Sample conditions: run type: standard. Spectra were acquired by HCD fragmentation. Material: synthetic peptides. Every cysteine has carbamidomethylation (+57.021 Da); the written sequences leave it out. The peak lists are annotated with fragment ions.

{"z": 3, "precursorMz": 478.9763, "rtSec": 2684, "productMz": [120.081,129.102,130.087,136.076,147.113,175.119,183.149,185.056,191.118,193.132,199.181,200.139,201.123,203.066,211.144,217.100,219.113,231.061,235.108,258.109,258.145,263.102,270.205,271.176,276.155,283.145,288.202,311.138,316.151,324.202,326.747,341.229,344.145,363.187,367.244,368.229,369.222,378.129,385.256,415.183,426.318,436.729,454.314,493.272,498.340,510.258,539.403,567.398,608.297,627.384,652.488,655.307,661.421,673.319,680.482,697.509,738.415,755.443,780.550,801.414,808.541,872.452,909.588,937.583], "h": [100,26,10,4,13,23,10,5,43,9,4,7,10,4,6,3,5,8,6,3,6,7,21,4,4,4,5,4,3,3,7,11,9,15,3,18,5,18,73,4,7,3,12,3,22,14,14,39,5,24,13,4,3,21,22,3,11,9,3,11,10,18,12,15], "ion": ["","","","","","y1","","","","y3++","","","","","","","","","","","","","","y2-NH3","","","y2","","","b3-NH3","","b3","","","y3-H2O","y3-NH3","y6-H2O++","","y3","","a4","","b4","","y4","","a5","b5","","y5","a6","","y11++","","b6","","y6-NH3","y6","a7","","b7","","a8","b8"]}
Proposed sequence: LARILLQEIPIR
Match probability: 99%
Also possible: none close
Mods: none
Molecular formula: C66H119N19O16
Explained intensity: 45%
Precursor neutral mass: 1433.907 Da
Order not fixed by the main ion series: A2-R3
Likely interfering peptide: AFDDIAKYFSEK, 3+, precursor 478.57. Ions: 147.11 = y1, 219.11 = b2, 276.16 = y2, 363.19 = y3, 510.26 = y4, 673.32 = y5, 801.41 = y6, 872.45 = y7